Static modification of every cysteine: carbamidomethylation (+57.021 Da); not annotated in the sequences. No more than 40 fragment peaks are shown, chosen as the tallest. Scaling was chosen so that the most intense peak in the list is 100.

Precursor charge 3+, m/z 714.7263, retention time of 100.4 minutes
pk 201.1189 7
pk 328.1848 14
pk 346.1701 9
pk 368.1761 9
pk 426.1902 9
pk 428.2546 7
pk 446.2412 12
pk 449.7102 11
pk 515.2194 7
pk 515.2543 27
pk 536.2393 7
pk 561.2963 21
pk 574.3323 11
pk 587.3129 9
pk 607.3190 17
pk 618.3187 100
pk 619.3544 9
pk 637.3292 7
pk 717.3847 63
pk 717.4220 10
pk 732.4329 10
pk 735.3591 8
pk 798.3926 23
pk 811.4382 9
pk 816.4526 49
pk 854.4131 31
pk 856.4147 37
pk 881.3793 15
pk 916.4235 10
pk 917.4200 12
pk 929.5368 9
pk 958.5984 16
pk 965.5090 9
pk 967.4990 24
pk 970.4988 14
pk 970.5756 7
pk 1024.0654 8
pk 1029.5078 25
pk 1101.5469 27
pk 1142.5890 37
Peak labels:
m/z 561.2963: y5
m/z 618.3187: y6
m/z 717.3847: y7
m/z 816.4526: y8
m/z 929.5368: y9
m/z 916.4235: b8
m/z 1029.5078: b9
m/z 1142.5890: b10
m/z 965.5090: b9-CH4SO
Leading candidate: QPVPM(+15.99)PSYLIAIVVGAVESR
How sure: fairly high, 90%
PTMs: oxidation on M5 | Calculated monoisotopic mass: 2141.1555 Da | Precursor error: +0.8 ppm | Precursor neutral mass: 2141.157 Da

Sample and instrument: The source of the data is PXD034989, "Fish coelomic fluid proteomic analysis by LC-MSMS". The digestion used trypsin. The experiment used timsTOF Pro as its mass spectrometer.